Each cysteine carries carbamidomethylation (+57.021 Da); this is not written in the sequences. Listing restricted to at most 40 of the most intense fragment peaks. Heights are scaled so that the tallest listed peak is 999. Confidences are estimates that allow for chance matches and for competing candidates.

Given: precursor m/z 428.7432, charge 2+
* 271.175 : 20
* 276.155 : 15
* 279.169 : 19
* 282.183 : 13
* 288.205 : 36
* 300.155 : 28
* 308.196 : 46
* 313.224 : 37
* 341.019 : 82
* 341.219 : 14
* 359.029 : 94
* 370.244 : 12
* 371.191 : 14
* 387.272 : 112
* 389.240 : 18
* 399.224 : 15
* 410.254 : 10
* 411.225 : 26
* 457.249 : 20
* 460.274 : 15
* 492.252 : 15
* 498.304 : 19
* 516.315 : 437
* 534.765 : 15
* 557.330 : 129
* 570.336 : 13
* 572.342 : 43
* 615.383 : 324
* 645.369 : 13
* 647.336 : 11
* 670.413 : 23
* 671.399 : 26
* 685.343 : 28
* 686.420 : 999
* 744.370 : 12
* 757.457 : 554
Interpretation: DALPALEK (0.90)
Modified residues: none | Elemental formula: C38H65N9O13 | Theoretical neutral mass: 855.4702 Da | Precursor error: +1.9 ppm | Share of listed intensity explained: 7% | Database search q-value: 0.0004 | From protein: PBS lyase HEAT-like repeat protein (MXAN_1397, Q1DCG9) | Taxon: Myxococcus xanthus | Observed mass: 855.472 Da | Order not shown by the fragments: D1-A2, E7-K8
Ions assigned: {"y2": 276.155, "y3": 389.240, "y4": 460.274, "y5": 557.330, "y5 2+": 279.169, "y6": 670.413, "b3": 300.155}
Probably co-isolated: VAAVEVLR (2+, m/z 428.77): y2 288.205, b4 341.219, y3 387.272, y4 516.315, y5 615.383, y6 686.420, y7 757.457

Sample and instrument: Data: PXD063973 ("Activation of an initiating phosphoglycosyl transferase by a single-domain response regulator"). The analysed material came from Myxococcus xanthus DK 1622. Sample conditions: strain: DK1622 background; material: cells. Proteins were cut into peptides with trypsin. Precursors were fragmented using HCD; instrument: Orbitrap Exploris 480.